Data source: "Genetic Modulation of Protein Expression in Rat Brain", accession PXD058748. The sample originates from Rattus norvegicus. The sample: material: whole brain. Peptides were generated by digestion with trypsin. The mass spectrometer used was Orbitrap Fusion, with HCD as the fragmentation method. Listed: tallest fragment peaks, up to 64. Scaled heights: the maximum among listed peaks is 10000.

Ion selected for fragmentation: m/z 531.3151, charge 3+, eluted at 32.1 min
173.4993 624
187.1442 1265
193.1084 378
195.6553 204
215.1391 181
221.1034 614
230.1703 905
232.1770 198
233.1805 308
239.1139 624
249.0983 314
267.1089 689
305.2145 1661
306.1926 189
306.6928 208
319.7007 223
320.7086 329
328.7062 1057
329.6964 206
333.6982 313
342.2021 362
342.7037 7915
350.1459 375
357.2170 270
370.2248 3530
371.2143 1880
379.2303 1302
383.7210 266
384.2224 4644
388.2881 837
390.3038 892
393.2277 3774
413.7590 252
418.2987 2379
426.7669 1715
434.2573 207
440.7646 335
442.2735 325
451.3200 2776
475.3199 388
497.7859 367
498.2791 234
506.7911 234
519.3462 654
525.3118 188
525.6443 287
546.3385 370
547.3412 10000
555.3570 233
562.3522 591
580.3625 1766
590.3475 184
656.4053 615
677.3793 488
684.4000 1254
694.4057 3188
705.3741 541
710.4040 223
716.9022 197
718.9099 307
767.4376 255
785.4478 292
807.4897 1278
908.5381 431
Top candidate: (tmtpro)-LEHTLENK(tmtpro) - uncertain or (tmtpro)-LEHLTNEK(tmtpro) - outside chance
Precursor neutral mass: 1590.923 Da
Matched peaks under the best match:
547.3412 → b2
342.7037 → b3++
384.2224 → b4-H2O++
393.2277 → b4++
694.4057 → y3
451.3200 → y1
418.2987 → b1
305.2145 → whole tag
807.4897 → y4
187.1442 → internal TL-CO
684.4000 → b3
390.3038 → a1
267.1089 → internal EH
519.3462 → a2
239.1139 → internal HT
656.4053 → a3
221.1034 → internal HT-H2O
677.3793 → y3-NH3
908.5381 → y5
440.7646 → b5-H2O++
249.0983 → internal EH-H2O
333.6982 → b3-H2O++
785.4478 → b4
525.6443 → precursor-NH3+++
767.4376 → b4-H2O
525.3118 → precursor-H2O+++
215.1391 → internal TL